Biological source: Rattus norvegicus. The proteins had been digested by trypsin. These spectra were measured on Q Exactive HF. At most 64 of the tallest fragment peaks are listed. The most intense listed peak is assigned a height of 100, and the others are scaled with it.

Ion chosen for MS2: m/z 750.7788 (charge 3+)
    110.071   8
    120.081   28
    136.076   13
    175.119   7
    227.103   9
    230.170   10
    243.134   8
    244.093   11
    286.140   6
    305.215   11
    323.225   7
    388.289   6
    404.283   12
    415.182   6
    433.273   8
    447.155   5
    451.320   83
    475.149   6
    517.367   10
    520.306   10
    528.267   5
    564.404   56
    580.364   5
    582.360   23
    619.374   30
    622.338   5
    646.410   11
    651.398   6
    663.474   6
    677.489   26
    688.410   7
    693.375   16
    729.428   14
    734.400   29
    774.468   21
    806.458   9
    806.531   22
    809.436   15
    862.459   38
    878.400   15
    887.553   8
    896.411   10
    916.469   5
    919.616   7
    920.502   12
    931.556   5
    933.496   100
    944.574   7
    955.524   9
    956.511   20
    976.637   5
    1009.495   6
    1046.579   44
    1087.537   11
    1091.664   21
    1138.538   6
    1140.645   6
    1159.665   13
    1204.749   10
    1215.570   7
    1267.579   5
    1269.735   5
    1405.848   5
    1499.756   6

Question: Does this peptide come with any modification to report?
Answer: Affirmative: a TMTpro tag on the N-terminus, deamidation on N9 and a TMTpro tag on K15.

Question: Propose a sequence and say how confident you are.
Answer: [+304.2071]-QSVDQALLN[+0.9840]GLELLK[+304.2071] - 0.99

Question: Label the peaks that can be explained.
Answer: b6 (933.496), y1 (451.320), y2 (564.404), b7 (1046.579), b5 (862.459), b3 (619.374), b4 (734.400), y3 (677.489), y4 (806.531), y7 (1091.664), b8 (1159.665), cleaved tag (305.215), int(DQ) (244.093), b2 (520.306), y8 (1204.749), int(LE) (243.134), b1 (433.273), y5 (919.616), int(LN[+0.9840]G) (286.140), int(N[+0.9840]GLE) (415.182), y6 (976.637), b6-NH3 (916.469)

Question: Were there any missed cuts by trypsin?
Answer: None were missed.

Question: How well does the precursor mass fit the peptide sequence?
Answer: The error is +0.8 ppm relative to the theoretical m/z of 750.7782.

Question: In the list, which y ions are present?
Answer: y1, y2, y3, y4, y5, y6, y7 and y8.